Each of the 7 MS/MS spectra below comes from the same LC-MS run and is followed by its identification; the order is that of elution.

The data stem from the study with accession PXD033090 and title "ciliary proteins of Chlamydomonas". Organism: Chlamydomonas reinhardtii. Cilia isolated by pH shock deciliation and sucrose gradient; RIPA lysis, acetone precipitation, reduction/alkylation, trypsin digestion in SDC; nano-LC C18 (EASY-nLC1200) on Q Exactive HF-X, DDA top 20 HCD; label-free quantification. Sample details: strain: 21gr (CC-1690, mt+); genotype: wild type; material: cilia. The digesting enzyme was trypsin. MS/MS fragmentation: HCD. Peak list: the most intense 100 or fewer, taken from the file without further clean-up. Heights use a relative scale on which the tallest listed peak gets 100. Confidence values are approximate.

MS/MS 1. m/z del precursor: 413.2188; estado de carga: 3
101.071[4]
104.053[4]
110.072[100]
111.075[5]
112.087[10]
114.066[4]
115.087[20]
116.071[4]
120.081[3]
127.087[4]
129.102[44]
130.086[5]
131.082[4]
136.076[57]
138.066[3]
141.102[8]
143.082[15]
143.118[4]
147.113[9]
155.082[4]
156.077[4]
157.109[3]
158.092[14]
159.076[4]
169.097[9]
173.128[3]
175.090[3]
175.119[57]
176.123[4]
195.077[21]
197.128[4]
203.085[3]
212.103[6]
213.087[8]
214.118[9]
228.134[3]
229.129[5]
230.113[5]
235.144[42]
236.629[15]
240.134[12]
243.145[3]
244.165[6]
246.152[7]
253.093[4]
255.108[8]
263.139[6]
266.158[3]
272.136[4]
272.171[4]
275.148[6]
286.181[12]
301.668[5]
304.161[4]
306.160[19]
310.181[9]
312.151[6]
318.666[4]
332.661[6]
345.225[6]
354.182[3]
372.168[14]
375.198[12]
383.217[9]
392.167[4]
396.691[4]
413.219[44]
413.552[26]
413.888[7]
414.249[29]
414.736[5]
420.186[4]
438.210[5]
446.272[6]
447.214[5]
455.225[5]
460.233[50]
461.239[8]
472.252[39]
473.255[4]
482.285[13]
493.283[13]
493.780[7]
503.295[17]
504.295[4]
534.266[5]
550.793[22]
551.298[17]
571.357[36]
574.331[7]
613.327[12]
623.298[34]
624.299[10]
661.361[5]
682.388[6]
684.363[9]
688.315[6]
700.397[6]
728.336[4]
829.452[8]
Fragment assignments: [(175.119, "y1"), (246.152, "y2"), (345.225, "y3"), (446.272, "y4"), (503.295, "y5"), (574.331, "y6"), (661.361, "y7"), (829.452, "y9"), (493.283, "y10 2+"), (550.793, "y11 2+"), (253.093, "b2"), (332.661, "b6 2+"), (396.691, "b8 2+"), (447.214, "b9 2+"), (157.109, "y1-H2O"), (158.092, "y1-NH3"), (229.129, "y2-NH3"), (243.145, "y5-H2O 2+"), (392.167, "b3-NH3"), (438.210, "b9-H2O 2+"), (413.219, "precursor 3+"), (212.103, "int ASA-H2O"), (230.113, "int ASA"), (110.072, "H immonium"), (112.087, "R-NH3 immonium"), (111.075, "H immonium M+1"), (176.123, "y1 M+1"), (413.552, "precursor 3+ M+1"), (413.888, "precursor 3+ M+2"), (493.780, "y10 2+ M+1"), (504.295, "y5 M+1"), (551.298, "y11 2+ M+1")]
Possible identities:
1) HDRPASAGTVAR - very strong, 99%
Backbone bonds with an ion: 10 of 11; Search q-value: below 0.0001; Taxon: Chlamydomonas reinhardtii
Likely also present: AAAMVAHR [z=2] - b2 143.082, b3 214.118, y3 383.217, y4 482.285, y5 613.327, y6 684.363

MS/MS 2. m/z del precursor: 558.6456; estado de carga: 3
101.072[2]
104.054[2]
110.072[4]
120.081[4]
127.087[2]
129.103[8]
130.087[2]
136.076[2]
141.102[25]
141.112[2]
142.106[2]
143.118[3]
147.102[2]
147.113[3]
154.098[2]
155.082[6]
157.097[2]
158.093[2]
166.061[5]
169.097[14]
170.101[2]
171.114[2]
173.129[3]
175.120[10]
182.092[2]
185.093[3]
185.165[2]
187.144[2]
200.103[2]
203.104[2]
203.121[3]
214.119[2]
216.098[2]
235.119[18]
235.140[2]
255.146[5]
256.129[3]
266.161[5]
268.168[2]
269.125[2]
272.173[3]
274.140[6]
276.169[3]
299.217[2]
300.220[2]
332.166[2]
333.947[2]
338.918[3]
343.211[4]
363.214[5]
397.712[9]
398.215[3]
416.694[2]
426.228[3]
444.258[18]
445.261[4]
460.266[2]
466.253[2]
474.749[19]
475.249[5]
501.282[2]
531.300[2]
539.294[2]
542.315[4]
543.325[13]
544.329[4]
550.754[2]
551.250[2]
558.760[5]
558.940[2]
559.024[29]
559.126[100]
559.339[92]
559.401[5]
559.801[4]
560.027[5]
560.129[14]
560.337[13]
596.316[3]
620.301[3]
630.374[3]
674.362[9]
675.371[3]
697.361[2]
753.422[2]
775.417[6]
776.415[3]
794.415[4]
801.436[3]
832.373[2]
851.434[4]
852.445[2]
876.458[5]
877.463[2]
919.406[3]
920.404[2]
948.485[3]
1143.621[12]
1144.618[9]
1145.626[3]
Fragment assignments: [(175.120, "y1"), (272.173, "y2"), (343.211, "y3"), (444.258, "y4"), (543.325, "y5"), (674.362, "y6"), (775.417, "y7"), (876.458, "y8"), (1143.621, "y11"), (753.422, "y14 2+"), (169.097, "b2"), (531.300, "b5"), (158.093, "y1-NH3"), (255.146, "y2-NH3"), (214.119, "y4-NH3 2+"), (141.102, "a2"), (268.168, "int PAV"), (332.166, "int TMV"), (363.214, "int PHK"), (460.266, "int PPHK"), (630.374, "int PHKPAV"), (104.054, "M immonium"), (110.072, "H immonium"), (142.106, "a2 M+1"), (170.101, "b2 M+1"), (445.261, "y4 M+1"), (544.329, "y5 M+1"), (675.371, "y6 M+1"), (776.415, "y7 M+1"), (877.463, "y8 M+1"), (1144.618, "y11 M+1"), (1145.626, "y11 M+2")]
Possible identities:
1) APPHKPAVTTMVTAPR - very strong, 99%
Backbone bonds with an ion: 10 of 15; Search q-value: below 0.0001; Taxon: Chlamydomonas reinhardtii

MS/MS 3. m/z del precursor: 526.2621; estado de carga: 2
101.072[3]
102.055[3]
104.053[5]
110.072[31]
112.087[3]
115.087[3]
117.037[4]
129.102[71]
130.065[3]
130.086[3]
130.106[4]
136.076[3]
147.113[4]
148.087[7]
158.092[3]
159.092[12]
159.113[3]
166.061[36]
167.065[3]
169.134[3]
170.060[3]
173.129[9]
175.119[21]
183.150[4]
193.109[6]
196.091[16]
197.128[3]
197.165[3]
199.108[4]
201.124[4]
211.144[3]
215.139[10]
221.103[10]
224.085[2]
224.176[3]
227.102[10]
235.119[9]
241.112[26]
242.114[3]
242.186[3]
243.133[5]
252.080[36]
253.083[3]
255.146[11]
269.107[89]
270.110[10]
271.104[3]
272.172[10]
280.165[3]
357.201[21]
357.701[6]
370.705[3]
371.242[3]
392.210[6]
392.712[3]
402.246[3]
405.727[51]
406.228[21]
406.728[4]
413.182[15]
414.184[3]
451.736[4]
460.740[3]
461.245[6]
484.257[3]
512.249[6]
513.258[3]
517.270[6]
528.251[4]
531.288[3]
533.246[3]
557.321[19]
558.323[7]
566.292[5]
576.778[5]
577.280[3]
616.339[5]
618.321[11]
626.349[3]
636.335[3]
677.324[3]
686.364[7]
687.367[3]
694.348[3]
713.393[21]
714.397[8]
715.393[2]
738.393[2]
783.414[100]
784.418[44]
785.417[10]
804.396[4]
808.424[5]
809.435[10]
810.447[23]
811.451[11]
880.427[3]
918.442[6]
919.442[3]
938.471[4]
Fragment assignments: [(175.119, "y1"), (272.172, "y2"), (371.242, "y3"), (557.321, "y4"), (686.364, "y5"), (783.414, "y6"), (392.210, "y6 2+"), (460.740, "y7 2+"), (269.107, "b2"), (158.092, "y1-NH3"), (255.146, "y2-NH3"), (451.736, "y7-H2O 2+"), (241.112, "a2"), (413.182, "int PEW"), (512.249, "int PEWV"), (102.055, "E immonium"), (104.053, "M immonium"), (110.072, "H immonium"), (112.087, "R-NH3 immonium"), (159.092, "W immonium"), (242.114, "a2 M+1"), (270.110, "b2 M+1"), (392.712, "y6 2+ M+1"), (414.184, "int PEW M+1"), (558.323, "y4 M+1"), (687.367, "y5 M+1"), (784.418, "y6 M+1"), (785.417, "y6 M+2")]
Possible identities:
1) MHPEWVPR - very strong, 99%
Backbone bonds with an ion: 7 of 7; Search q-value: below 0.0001; Taxon: Chlamydomonas reinhardtii

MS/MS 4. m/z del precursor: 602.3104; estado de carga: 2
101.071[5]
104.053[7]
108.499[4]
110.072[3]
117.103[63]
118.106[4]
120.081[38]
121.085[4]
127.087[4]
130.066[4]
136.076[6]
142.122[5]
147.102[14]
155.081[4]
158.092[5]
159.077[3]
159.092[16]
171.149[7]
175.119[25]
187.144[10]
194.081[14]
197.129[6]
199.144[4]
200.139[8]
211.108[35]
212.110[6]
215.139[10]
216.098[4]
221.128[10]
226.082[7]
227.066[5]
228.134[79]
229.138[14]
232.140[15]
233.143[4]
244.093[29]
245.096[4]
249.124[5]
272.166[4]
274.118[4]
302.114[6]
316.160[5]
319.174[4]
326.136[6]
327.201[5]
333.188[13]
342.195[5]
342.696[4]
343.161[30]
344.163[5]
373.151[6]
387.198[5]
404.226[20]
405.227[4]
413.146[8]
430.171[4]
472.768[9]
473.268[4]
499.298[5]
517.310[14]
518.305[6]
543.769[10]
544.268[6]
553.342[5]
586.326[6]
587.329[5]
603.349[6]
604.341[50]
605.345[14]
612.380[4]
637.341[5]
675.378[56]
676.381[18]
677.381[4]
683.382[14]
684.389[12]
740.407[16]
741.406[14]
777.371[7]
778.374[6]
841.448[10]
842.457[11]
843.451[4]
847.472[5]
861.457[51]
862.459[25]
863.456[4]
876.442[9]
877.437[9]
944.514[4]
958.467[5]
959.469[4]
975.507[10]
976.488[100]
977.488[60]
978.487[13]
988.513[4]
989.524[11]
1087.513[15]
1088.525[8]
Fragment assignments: [(175.119, "y1"), (333.188, "y3"), (404.226, "y4"), (517.310, "y5"), (604.341, "y6"), (675.378, "y7"), (861.457, "y8"), (976.488, "y9"), (228.134, "b2"), (343.161, "b3"), (158.092, "y1-NH3"), (316.160, "y3-NH3"), (387.198, "y4-NH3"), (499.298, "y5-H2O"), (586.326, "y6-H2O"), (958.467, "y9-H2O"), (1087.513, "y10-NH3"), (543.769, "y10-H2O 2+"), (211.108, "b2-NH3"), (326.136, "b3-NH3"), (200.139, "a2"), (159.077, "int AS"), (216.098, "int QD-CO"), (244.093, "int QD"), (274.118, "int DW-CO"), (302.114, "int DW"), (373.151, "int DWA"), (430.171, "int QDW"), (101.071, "Q immonium"), (159.092, "W immonium"), (212.110, "b2-NH3 M+1"), (229.138, "b2 M+1"), (245.096, "int QD M+1"), (344.163, "b3 M+1"), (405.227, "y4 M+1"), (544.268, "y10-H2O 2+ M+1"), (605.345, "y6 M+1"), (676.381, "y7 M+1"), (677.381, "y7 M+2"), (862.459, "y8 M+1"), (863.456, "y8 M+2"), (959.469, "y9-H2O M+1"), (977.488, "y9 M+1"), (978.487, "y9 M+2"), (1088.525, "y10-NH3 M+1")]
Possible identities:
1) VQDWASIAGTR - very strong, 99%
Backbone bonds with an ion: 8 of 10; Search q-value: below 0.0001; Taxon: Chlamydomonas reinhardtii

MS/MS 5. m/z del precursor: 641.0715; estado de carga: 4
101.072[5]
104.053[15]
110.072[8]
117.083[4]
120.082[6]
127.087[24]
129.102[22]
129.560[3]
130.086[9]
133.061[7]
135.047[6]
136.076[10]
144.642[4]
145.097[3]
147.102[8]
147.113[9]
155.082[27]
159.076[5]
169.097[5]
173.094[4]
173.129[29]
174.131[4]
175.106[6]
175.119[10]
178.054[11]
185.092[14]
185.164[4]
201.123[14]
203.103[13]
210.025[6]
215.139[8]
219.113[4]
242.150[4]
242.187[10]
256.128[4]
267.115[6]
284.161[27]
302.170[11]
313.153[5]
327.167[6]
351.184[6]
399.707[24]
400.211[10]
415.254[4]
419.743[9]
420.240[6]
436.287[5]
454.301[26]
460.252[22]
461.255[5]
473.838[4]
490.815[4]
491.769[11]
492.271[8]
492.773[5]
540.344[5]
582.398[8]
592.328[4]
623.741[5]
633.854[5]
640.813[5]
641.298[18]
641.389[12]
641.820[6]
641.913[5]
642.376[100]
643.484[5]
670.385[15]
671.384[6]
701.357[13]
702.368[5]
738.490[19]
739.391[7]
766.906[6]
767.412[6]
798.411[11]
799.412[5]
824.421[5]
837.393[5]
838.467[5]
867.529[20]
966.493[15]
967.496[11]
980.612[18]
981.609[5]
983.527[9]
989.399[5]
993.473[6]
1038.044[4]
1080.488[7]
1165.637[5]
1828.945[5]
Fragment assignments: [(175.119, "y1"), (701.357, "y6"), (351.184, "y6 2+"), (798.411, "y7"), (399.707, "y7 2+"), (966.493, "y9"), (1165.637, "y11"), (633.854, "y12 2+"), (702.368, "y13 2+"), (155.082, "b2"), (127.087, "a2"), (101.072, "Q immonium"), (104.053, "M immonium"), (110.072, "H immonium"), (400.211, "y7 2+ M+1"), (799.412, "y7 M+1"), (967.496, "y9 M+1")]
Possible identities:
1) GPMTTAQEVGWHTAKPAPPETAQR - strong, 90%
Backbone bonds with an ion: 8 of 23; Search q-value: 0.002; Taxon: Chlamydomonas reinhardtii

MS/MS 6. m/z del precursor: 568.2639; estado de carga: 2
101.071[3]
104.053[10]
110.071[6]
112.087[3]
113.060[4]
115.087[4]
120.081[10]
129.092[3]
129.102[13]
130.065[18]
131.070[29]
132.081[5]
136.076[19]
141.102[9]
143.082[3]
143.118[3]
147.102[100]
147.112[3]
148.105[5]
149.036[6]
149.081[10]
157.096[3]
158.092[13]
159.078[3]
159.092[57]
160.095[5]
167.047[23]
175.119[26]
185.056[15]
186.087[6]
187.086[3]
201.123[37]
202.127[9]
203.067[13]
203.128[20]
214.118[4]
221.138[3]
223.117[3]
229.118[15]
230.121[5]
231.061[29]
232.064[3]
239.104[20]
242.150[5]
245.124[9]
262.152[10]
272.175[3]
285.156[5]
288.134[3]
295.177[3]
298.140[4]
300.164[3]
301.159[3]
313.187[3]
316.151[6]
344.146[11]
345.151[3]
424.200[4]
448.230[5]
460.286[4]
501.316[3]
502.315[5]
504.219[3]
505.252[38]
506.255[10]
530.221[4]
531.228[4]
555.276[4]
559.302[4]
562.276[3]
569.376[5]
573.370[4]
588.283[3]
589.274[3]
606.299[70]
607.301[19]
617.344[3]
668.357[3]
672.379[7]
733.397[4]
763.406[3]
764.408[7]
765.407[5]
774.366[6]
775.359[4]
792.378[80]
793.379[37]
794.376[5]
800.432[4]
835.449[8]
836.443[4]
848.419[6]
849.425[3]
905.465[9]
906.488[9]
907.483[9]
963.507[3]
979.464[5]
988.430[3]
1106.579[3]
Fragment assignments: [(175.119, "y1"), (262.152, "y2"), (448.230, "y3"), (505.252, "y4"), (606.299, "y5"), (792.378, "y6"), (905.465, "y7"), (231.061, "b2"), (344.146, "b3"), (530.221, "b4"), (158.092, "y1-NH3"), (245.124, "y2-NH3"), (589.274, "y5-NH3"), (774.366, "y6-H2O"), (775.359, "y6-NH3"), (203.067, "a2"), (316.151, "a3"), (201.123, "int DI-CO"), (229.118, "int DI"), (288.134, "int WT"), (112.087, "R-NH3 immonium"), (159.092, "W immonium"), (160.095, "W immonium M+1"), (202.127, "int DI-CO M+1"), (230.121, "int DI M+1"), (232.064, "b2 M+1"), (345.151, "b3 M+1"), (506.255, "y4 M+1"), (607.301, "y5 M+1"), (793.379, "y6 M+1"), (794.376, "y6 M+2")]
Possible identities:
1) DDIWTGWSR - very strong, 99%
Backbone bonds with an ion: 7 of 8; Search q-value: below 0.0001; Taxon: Chlamydomonas reinhardtii

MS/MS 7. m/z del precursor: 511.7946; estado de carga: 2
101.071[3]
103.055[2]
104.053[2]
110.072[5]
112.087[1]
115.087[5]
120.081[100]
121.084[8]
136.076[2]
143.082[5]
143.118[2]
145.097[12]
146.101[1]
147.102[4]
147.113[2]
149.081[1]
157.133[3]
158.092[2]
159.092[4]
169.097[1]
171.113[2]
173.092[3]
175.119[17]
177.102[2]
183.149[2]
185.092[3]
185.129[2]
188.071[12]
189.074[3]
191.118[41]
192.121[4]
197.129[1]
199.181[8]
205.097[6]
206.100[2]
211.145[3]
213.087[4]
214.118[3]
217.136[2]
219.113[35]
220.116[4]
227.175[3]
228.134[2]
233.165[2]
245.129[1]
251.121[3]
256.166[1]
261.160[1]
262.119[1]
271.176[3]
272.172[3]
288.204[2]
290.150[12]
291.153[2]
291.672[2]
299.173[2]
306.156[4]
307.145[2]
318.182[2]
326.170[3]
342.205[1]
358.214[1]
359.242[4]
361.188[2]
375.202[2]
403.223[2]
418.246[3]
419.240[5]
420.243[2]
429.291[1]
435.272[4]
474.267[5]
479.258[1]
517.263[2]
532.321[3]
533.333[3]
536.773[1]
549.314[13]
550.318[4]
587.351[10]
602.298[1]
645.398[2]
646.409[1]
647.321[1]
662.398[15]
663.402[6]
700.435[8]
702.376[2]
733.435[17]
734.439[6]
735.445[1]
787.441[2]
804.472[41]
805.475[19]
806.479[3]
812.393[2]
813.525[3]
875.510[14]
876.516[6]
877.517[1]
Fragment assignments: [(175.119, "y1"), (288.204, "y2"), (435.272, "y3"), (549.314, "y4"), (662.398, "y5"), (733.435, "y6"), (804.472, "y7"), (875.510, "y8"), (219.113, "b2"), (290.150, "b3"), (361.188, "b4"), (474.267, "b5"), (158.092, "y1-NH3"), (271.176, "y2-NH3"), (418.246, "y3-NH3"), (787.441, "y7-NH3"), (191.118, "a2"), (115.087, "int AA-CO"), (143.082, "int AA"), (157.133, "int AL-CO"), (185.129, "int AL"), (214.118, "int AAA"), (228.134, "int LN"), (233.165, "int FL-CO"), (256.166, "int AAL"), (261.160, "int FL"), (262.119, "int NF"), (299.173, "int ALN"), (375.202, "int LNF"), (112.087, "R-NH3 immonium"), (120.081, "F immonium"), (121.084, "F immonium M+1"), (192.121, "a2 M+1"), (220.116, "b2 M+1"), (291.153, "b3 M+1"), (550.318, "y4 M+1"), (663.402, "y5 M+1"), (734.439, "y6 M+1"), (735.445, "y6 M+2"), (805.475, "y7 M+1"), (806.479, "y7 M+2"), (876.516, "y8 M+1"), (877.517, "y8 M+2")]
Possible identities:
1) FAAALNFLR - very strong, 99%
Backbone bonds with an ion: 8 of 8; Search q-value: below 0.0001; Taxon: Chlamydomonas reinhardtii